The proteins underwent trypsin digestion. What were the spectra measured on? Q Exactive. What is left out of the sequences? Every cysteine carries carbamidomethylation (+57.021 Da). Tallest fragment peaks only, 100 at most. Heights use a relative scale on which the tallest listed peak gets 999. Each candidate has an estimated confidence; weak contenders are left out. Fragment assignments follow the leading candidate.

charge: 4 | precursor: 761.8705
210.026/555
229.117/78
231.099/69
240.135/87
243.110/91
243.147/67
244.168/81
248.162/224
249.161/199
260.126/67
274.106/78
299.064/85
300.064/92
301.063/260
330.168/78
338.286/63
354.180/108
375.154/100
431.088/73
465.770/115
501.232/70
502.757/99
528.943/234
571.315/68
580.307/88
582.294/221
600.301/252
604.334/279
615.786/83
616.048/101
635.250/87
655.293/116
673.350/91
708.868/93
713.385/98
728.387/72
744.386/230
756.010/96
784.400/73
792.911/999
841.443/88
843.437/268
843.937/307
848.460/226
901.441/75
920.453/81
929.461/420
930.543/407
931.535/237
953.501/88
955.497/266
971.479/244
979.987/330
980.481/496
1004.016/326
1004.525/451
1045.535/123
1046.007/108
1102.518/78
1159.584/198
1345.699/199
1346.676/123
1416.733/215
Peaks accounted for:
248.162 y2
604.334 y6
930.543 y9
465.770 y9++
1045.535 y10
1159.584 y11
580.307 y11++
1345.699 y12
673.350 y12++
1416.733 y13
708.868 y13++
744.386 y14++
792.911 y15++
528.943 y15+++
843.437 y16++
929.461 y18++
979.987 y19++
1102.518 y21++
501.232 b6
600.301 b7
713.385 b8
841.443 b9
955.497 b10
784.400 y15-NH3++
920.453 y18-H2O++
971.479 y19-NH3++
354.180 b5-H2O
582.294 b7-H2O
231.099 int. TE
240.135 int. PAA
243.110 int. QN
243.147 int. KGG
274.106 int. TGD
330.168 int. TEV
375.154 int. TGDT
655.293 int. PAAWND
843.937 y16++ isotope
980.481 y19++ isotope
Likeliest peptide: AAGATEVIQNMTGDTPAAWNDPTKGGEITK
Confidence: 99%
PTMs: none
Chemical formula: C129H206N36O47S
Calculated monoisotopic mass: 3043.4557 Da
Mass error: -0.9 ppm
Matched intensity: 67%
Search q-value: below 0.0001
Measured neutral mass: 3043.453 Da